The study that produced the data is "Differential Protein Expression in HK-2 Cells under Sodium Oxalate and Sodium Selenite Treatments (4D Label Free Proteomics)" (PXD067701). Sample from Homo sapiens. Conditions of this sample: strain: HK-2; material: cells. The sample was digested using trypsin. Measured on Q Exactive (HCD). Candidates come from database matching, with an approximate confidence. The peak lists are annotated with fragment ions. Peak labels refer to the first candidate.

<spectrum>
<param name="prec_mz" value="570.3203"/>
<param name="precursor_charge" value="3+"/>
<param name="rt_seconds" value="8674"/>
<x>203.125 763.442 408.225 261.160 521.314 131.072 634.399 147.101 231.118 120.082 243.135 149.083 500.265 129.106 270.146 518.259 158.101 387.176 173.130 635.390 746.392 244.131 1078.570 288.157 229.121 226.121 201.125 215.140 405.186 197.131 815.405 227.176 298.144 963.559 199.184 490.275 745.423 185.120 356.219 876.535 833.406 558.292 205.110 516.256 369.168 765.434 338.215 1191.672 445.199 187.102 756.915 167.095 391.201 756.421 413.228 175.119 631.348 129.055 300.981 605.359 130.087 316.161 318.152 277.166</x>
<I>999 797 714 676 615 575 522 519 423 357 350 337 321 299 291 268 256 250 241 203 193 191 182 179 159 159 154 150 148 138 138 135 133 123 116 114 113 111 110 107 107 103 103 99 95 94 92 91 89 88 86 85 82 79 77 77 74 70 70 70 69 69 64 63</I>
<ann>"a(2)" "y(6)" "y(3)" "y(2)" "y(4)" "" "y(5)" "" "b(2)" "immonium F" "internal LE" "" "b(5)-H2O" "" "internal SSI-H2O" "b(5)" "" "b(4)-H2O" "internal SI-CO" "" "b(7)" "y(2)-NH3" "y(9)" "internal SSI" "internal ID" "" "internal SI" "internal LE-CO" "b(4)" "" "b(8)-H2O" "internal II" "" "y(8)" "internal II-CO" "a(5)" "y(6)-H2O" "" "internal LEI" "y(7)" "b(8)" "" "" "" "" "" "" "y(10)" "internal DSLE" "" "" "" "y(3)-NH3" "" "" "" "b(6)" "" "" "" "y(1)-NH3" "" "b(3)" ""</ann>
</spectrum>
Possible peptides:
1) MVSSIIDSLEILFNK, 99%
Monoisotopic mass: 1707.9117 Da
Precursor error: +16.0 ppm
Intensity explained: 70%
Protein match: Telomere-associated protein RIF1 (RIF1, Q5UIP0)
Location: 136-150
Taxon: Homo sapiens